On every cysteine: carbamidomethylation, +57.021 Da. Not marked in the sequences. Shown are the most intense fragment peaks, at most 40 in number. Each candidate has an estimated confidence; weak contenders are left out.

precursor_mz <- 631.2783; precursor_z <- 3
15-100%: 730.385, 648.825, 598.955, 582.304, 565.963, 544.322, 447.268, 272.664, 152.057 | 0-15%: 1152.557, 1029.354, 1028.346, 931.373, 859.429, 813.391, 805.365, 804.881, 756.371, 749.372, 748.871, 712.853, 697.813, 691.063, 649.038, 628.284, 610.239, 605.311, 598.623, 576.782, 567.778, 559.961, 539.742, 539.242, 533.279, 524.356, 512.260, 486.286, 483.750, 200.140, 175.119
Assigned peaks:
175.119  y(1)+
447.268  y(4)+
544.322  y(5)+
272.664  y(5)++
730.385  y(7)+
859.429  y(8)+
200.140  b(2)+
610.239  b(10)++
524.356  b(5)-H3PO4+
605.311  b(5)-NH3+
598.623  precursor-H3PO4+++
598.955  precursor-H3PO4+++ 13C
Putative IDs: {"AKKLT(ph)S(ph)DEEGEPSGKR": "99%"}
Molecular formula: C71H124N22O34P2
Precursor mass error: +0.3 ppm
Intensity explained: 44%
Order taken from the database: A1-K2, K3-E8, S13-K15

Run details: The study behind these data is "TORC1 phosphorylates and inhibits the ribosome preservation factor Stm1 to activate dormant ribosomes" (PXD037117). The study covers Saccharomyces cerevisiae and Homo sapiens. Conditions of this sample: extract: phosphopeptides (Fe(III)-IMAC enrichment). MS/MS acquired on Orbitrap Fusion Lumos.